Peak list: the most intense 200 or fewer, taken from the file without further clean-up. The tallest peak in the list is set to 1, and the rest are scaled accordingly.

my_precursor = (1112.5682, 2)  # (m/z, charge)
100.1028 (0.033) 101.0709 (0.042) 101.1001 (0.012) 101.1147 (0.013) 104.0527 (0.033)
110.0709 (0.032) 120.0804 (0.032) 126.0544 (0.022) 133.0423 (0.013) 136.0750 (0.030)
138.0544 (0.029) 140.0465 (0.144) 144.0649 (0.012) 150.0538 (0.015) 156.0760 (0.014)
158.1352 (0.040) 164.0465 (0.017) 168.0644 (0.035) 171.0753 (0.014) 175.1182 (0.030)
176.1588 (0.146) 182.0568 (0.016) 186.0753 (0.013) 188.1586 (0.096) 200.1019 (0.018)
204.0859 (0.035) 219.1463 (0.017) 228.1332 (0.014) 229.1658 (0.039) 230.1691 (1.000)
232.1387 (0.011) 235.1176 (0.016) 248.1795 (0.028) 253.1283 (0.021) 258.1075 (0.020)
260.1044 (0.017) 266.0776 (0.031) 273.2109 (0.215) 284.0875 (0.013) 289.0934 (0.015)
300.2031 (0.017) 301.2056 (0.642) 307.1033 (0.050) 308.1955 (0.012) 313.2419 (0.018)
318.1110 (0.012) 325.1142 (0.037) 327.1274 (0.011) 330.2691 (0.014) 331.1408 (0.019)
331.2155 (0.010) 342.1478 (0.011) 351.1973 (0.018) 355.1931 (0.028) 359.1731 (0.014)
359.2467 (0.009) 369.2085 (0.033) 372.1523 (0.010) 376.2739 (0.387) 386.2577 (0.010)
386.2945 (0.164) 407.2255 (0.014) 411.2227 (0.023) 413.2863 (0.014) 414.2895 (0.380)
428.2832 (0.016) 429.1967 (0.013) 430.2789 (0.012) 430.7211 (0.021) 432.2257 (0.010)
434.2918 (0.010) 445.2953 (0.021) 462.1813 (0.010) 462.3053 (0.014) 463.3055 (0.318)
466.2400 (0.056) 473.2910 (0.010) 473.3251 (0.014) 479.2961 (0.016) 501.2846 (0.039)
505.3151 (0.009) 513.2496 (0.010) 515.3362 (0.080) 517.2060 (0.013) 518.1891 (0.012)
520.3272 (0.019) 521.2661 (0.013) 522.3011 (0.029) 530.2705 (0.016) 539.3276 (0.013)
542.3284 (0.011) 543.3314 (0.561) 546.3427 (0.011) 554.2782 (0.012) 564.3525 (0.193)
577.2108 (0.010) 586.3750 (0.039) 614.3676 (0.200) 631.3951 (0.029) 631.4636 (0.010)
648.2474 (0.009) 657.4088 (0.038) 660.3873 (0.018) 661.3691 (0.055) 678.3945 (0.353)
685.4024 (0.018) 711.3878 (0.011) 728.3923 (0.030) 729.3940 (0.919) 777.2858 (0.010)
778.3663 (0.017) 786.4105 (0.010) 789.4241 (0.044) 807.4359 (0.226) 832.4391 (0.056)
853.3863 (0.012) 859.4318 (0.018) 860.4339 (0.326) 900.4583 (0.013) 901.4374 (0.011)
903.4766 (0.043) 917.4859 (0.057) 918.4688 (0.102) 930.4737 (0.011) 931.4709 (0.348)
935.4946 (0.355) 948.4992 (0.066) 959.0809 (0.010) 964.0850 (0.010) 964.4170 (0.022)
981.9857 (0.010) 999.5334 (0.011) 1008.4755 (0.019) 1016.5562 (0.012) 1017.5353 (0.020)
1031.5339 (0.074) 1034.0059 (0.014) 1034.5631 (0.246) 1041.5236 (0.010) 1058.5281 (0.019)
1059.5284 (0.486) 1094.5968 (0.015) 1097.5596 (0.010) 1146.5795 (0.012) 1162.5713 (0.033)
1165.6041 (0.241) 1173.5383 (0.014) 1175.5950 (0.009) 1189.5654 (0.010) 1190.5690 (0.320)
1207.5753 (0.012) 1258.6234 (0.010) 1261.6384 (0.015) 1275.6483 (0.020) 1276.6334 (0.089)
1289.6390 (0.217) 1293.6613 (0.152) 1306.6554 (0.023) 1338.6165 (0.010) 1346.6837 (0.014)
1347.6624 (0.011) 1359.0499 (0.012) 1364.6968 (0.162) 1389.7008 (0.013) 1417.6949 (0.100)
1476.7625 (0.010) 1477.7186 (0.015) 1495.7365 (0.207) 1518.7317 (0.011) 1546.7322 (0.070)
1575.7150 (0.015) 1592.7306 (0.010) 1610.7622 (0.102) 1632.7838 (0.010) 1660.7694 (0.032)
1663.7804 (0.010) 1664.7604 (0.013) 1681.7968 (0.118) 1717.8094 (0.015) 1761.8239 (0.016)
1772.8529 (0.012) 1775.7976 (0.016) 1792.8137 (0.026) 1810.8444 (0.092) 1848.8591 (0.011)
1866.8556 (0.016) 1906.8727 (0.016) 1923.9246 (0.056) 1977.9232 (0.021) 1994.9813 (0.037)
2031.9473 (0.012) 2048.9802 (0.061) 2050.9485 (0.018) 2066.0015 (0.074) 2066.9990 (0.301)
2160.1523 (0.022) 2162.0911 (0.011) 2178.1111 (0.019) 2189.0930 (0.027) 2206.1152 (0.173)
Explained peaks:
376.2739 → y1+ +K(+229.16)
463.3055 → y2+ +S
564.3525 → y3+ +T
678.3945 → y4+ +N
807.4359 → y5+ +E
935.4946 → y6+ +Q
1034.5631 → y7+ +V
1165.6041 → y8+ +M
1293.6613 → y9+ +Q
1364.6968 → y10+ +A
1495.7365 → y11+ +M
1610.7622 → y12+ +D
1681.7968 → y13+ +A
1810.8444 → y14+ +E
1923.9246 → y15+ +I
301.2056 → b1+ +(+229.16)-A
414.2895 → b2+ +I
543.3314 → b3+ +E
614.3676 → b4+ +A
729.3940 → b5+ +D
860.4339 → b6+ +M
931.4709 → b7+ +A
1059.5284 → b8+ +Q
1190.5690 → b9+ +M
1289.6390 → b10+ +V
1417.6949 → b11+ +Q
1546.7322 → b12+ +E
1660.7694 → b13+ +N
1761.8239 → b14+ +T
1848.8591 → b15+ +S
359.2467 → y1-NH3+
445.2953 → y2-H2O+
546.3427 → y3-H2O+
660.3873 → y4-H2O+
661.3691 → y4-NH3+
789.4241 → y5-H2O+
917.4859 → y6-H2O+
918.4688 → y6-NH3+
1016.5562 → y7-H2O+
1017.5353 → y7-NH3+
1275.6483 → y9-H2O+
1276.6334 → y9-NH3+
1346.6837 → y10-H2O+
1347.6624 → y10-NH3+
1477.7186 → y11-H2O+
1663.7804 → y13-H2O+
1664.7604 → y13-NH3+
711.3878 → b5-H2O+
1041.5236 → b8-H2O+
1173.5383 → b9-NH3+
273.2109 → a1+
386.2945 → a2+
515.3362 → a3+
586.3750 → a4+
832.4391 → a6+
903.4766 → a7+
1031.5339 → a8+
1162.5713 → a9+
1261.6384 → a10+
1389.7008 → a11+
1518.7317 → a12+
1632.7838 → a13+
200.1019 → internal AQ
228.1332 → internal VQ
258.1075 → internal QE
260.1044 → internal QM
318.1110 → internal ADM
331.1408 → internal MAQ
359.1731 → internal QMV
372.1523 → internal QEN
429.1967 → internal IEAD
462.1813 → internal MAQM
101.0709 → immonium Q
104.0527 → immonium M
230.1691 → intact tag
Candidates:
1) (+229.16)-AIEADMAQMVQENTSK(+229.16) 0.99
PTMs: a TMT 6/10/11-plex tag on the N-terminus and a TMT 6/10/11-plex tag on K16; Chemical formula: C87[13C]8H160N22[15N]2O32S2; Theoretical neutral mass: 2223.1281 Da

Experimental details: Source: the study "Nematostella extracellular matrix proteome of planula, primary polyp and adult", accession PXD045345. The sample was sourced from Nematostella vectensis. Protein cleavage by trypsin. For these measurements the instrument was Q Exactive.